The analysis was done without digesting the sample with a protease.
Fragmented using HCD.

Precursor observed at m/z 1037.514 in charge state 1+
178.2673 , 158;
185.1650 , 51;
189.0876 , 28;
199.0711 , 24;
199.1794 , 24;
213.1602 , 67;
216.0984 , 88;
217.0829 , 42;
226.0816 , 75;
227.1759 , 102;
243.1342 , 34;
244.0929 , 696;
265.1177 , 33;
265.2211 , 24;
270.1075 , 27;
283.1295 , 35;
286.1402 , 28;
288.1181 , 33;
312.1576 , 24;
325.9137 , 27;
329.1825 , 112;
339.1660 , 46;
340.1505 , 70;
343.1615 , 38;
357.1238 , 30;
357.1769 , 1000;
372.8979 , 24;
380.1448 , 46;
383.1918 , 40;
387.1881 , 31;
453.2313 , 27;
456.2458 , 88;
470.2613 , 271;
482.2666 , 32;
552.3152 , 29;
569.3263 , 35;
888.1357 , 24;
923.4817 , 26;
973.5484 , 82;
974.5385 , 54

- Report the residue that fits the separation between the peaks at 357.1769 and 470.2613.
  Gap 113.0844: leucine or isoleucine (L/I), residue mass 113.0841.

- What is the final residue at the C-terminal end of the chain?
  Tyrosine, Y.

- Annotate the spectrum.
  y2+ +TY 283.1295, b2+ +NE 244.0929, b3+ +I 357.1769, b4+ +L 470.2613, b5+ +V 569.3263, y2-H2O+ 265.1177, y3-H2O+ 380.1448, b4-NH3+ 453.2313, a2+ 216.0984, a3+ 329.1825, internal LV-CO 185.1650, internal DT-CO 189.0876, internal DT-H2O 199.0711, internal IL-CO 199.1794, internal LV 213.1602, internal DT 217.0829, internal IL 227.1759, internal EI 243.1342, internal ADT-H2O 270.1075, internal VAD 286.1402, internal ADT 288.1181, internal VADT 387.1881

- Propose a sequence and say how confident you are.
  1. NEILVADTY: very high, 99%

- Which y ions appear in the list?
  y2.

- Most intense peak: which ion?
  The peak at m/z 357.1769 is the ion b3+, which here means the first 3 residues (NEI), charge 1+.

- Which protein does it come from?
  DNA endonuclease RBBP8 (RBBP8, Q99708), residues 220 to 228.

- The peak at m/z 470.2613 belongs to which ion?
  The peak at m/z 470.2613 is assigned to b4+, which represents the first 4 residues (NEIL), charge 1+.